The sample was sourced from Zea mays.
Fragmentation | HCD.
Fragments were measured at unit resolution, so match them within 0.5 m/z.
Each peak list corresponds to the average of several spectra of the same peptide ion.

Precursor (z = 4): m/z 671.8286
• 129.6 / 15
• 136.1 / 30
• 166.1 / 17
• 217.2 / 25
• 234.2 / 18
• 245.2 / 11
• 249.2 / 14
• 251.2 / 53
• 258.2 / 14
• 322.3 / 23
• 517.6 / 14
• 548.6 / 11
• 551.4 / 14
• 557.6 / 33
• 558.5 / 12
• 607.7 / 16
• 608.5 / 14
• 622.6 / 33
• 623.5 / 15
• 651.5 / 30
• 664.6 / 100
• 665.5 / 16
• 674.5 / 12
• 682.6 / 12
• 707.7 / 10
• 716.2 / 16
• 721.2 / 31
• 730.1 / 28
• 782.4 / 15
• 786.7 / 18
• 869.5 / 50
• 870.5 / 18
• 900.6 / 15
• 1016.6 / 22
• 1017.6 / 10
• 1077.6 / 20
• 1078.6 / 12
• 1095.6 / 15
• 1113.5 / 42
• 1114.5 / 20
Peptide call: IHAWVQEHGGETILPFSC[+57.0215]AFEQK - high, 99%
Mods: carbamidomethylation on C18; Calculated mass: 2683.2853 Da; Share of listed intensity explained: 60%; Cleavages seen: 9 of 22; Residues the ladder does not order: I1-H2, W4-E11, T12-I13, C18-A19, F20-K23
Fragment annotation: 551.4 is y4; 782.4 is y6 +C[+57.0215]A; 869.5 is y7 +S; 1016.6 is y8 +F; 1113.5 is y9 +P; 557.6 is y9++; 721.2 is y12++ +TIL; 251.2 is b2 +IH; 322.3 is b3 +A; 730.1 is b13++; 786.7 is b14++ +L; 258.2 is y2-NH3; 1095.6 is y9-H2O; 664.6 is b12-H2O++; 622.6 is b11++ or y5; 870.5 is y7 iso1; 1017.6 is y8 iso1; 1114.5 is y9 iso1